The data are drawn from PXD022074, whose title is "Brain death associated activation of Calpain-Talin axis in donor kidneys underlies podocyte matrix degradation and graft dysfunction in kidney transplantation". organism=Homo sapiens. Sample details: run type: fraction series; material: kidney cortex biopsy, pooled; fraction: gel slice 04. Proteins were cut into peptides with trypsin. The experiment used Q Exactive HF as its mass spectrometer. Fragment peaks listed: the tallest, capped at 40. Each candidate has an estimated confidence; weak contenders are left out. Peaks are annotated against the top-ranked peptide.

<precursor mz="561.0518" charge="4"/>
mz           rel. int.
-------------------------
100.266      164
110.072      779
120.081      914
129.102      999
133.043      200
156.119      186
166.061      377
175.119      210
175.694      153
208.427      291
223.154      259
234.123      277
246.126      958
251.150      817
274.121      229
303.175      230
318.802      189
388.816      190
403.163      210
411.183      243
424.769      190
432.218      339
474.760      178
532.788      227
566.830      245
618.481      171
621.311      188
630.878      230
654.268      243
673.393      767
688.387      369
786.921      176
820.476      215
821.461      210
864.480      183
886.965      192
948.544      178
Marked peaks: 246.126 internal C[+57.0215]L-CO, 120.081 imm. F, 251.150 b2, 110.072 imm. H, 673.393 y5, 688.387 y11(2+), 432.218 y3, 223.154 a2, 566.830 y9(2+), 411.183 b3, 630.878 y10(2+), 303.175 y2, 274.121 internal C[+57.0215]L, 820.476 y6, 175.119 y1, 403.163 internal C[+57.0215]LE, 133.043 imm. C(cam), 474.760 y7(2+), 948.544 y7
Top candidate: IHC[+57.0215]LENVDKALQFLKEQR
Posterior probability: 0.99
Elemental formula: C98H161N29O29S
Matched intensity: 62%
Bond coverage: 11 of 17
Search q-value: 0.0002